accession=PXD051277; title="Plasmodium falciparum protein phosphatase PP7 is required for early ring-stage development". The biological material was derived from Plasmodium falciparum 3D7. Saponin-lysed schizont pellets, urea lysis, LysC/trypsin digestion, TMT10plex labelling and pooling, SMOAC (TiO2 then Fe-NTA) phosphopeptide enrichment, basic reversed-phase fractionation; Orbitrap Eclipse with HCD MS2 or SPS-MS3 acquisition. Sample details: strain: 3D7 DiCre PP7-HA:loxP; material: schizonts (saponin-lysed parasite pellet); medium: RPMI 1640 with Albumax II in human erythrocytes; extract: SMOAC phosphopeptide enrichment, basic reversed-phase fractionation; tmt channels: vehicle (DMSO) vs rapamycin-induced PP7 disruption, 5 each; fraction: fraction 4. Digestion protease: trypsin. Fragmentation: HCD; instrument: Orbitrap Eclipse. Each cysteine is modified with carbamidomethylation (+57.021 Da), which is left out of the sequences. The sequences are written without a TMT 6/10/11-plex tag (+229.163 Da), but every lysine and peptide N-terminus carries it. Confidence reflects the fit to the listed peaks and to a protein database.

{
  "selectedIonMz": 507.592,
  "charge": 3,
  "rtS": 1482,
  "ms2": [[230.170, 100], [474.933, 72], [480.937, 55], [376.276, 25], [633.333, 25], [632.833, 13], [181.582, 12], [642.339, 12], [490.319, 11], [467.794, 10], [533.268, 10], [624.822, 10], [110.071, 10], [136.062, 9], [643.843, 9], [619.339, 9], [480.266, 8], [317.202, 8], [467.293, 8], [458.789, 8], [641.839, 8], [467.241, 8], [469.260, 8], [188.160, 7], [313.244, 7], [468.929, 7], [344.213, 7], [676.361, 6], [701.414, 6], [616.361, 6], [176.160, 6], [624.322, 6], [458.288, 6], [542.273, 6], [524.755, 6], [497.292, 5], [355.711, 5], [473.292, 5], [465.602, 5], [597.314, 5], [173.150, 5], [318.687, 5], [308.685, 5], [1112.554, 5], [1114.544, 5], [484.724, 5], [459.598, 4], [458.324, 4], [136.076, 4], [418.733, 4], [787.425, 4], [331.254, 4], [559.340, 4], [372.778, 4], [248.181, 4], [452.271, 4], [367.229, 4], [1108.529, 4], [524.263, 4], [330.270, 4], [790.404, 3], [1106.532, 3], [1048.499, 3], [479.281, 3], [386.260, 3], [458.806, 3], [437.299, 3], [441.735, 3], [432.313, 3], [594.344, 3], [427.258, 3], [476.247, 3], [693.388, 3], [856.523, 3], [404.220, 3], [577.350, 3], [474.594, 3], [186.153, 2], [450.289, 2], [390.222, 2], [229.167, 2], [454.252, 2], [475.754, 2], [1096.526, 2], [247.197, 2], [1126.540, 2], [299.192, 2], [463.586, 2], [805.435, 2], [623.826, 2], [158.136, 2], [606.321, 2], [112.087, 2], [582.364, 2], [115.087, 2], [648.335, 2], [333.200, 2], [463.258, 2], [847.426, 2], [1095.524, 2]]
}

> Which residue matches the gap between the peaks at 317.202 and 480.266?
The gap amounts to 163.064; the matching residue is tyrosine (Y) at residue mass 163.063.

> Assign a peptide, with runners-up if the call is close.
{"SYRGNGS[Phospho]NK": "99%"}

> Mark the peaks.
- 112.09: immonium R-NH3
- 136.08: immonium Y
- 230.17: whole tag
- 308.69: y4-H3PO4²⁺
- 317.20: b1
- 318.69: b3²⁺
- 376.28: y1
- 404.22: b5²⁺
- 452.27: a2
- 467.24: b7-H3PO4²⁺
- 473.29: y2-NH3
- 474.93: precursor-H3PO4³⁺
- 480.27: b2
- 490.32: y2
- 524.26: b8-H3PO4²⁺
- 559.34: y3-H3PO4
- 616.36: y4-H3PO4
- 619.34: b3-NH3
- 676.36: b4-NH3
- 693.39: b4
- 787.43: y6-H3PO4
- 790.40: b5-NH3
- 847.43: b6-NH3

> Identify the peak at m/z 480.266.
The signal at m/z 480.266 corresponds to b2, namely the first 2 residues (SY), charge 1+.

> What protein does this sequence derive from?
Uncharacterized protein (PF3D7_0210900, O96191), residues 139 to 147.

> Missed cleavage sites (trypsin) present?
The number of missed sites is 1: after R3.